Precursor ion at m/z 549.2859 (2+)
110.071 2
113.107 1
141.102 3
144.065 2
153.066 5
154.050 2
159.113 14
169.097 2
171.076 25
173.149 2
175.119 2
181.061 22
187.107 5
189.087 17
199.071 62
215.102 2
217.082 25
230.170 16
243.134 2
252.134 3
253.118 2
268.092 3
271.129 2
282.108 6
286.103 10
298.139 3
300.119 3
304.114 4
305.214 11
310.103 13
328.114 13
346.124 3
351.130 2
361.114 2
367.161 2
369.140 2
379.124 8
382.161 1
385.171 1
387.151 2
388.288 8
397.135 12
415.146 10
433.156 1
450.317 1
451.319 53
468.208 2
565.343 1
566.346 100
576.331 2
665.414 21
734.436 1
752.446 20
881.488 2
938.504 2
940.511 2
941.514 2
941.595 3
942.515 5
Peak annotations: y1 451.319, y2 566.346, y3 665.414, y4 752.446, y5 881.488, b2 217.082, b3 346.124, b4 433.156, y4-H2O 734.436, b2-H2O 199.071, b3-H2O 328.114, b4-H2O 415.146, a2 189.087, internal SV-CO 159.113, internal SV-H2O 169.097, internal SV 187.107, internal VD 215.102, internal SES-H2O 286.103, internal SES 304.114, cleaved tag 305.214
Ranking:
1) ESESVDK[TMTpro]: 98%
PTMs: a TMTpro tag on K7
Precursor mass error: -0.0 ppm
Intensity explained: 68%
Bond coverage: 5 of 6
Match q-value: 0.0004
Observed mass: 1096.557 Da
Order not fixed by the main ion series: E1-S2

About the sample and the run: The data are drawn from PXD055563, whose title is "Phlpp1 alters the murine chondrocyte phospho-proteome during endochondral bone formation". The material is from Mus musculus. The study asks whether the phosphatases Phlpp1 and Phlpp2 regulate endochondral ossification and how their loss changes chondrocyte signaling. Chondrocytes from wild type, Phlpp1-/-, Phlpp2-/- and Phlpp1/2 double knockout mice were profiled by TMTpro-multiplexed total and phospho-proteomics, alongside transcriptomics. The proteins underwent trypsin digestion. Instrument | Orbitrap Fusion Lumos.